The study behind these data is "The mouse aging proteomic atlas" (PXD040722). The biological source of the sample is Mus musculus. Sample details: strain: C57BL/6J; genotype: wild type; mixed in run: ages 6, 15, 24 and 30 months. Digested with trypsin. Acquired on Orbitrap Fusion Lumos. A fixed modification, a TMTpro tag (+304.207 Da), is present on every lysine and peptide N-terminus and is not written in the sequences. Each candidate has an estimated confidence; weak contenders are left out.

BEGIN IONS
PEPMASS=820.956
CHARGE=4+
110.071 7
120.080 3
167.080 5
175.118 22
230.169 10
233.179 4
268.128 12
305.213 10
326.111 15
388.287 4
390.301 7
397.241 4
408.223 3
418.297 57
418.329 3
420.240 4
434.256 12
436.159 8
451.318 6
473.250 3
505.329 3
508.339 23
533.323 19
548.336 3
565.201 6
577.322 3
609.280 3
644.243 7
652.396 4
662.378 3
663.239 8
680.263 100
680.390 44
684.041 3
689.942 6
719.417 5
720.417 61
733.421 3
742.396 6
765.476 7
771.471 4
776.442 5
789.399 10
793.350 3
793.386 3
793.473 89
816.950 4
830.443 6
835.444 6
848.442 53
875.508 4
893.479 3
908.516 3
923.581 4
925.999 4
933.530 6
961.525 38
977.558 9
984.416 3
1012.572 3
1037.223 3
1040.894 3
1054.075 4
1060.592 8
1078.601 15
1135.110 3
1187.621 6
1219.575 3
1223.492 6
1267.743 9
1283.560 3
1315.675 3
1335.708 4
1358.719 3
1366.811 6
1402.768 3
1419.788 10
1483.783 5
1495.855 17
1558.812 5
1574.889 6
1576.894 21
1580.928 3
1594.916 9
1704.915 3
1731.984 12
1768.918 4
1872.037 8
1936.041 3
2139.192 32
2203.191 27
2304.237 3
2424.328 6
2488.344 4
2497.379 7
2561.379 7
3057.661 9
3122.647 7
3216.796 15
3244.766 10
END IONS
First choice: EVFLPSTPGLGM(ox)HVEVKDPDGK
Estimated confidence: very high
Mods: oxidation on M12 | Chemical formula: C129[13C]21H241N29[15N]6O43S | Species: Mus musculus
Assignments: y1 (451.318), y2 (508.339), y4 (720.417), y5 (835.444), y6 (1267.743), y7 (1366.811), y8 (1495.855), y9 (1594.916), y10 (1731.984), y12 (1936.041), y15 (2203.191), y16 (2304.237), y18 (2488.344), b1 (434.256), b2 (533.323), b3 (680.390), b4 (793.473), b6 (977.558), b7 (1078.601), b14^2 (893.479), b18 (2561.379), y12-CH4SO (1872.037), y15-CH4SO (2139.192), y17-NH3^2 (1187.621), y18-CH4SO (2424.328), b3-H2O (662.378), b7-H2O (1060.592), b18-CH4SO (2497.379), a2 (505.329), a3 (652.396), a4 (765.476), internal KD (548.336), internal PGLGM(ox)H (609.280), internal EVKD (776.442), Imm-H (110.071), Imm-F (120.080), intact tag (305.213)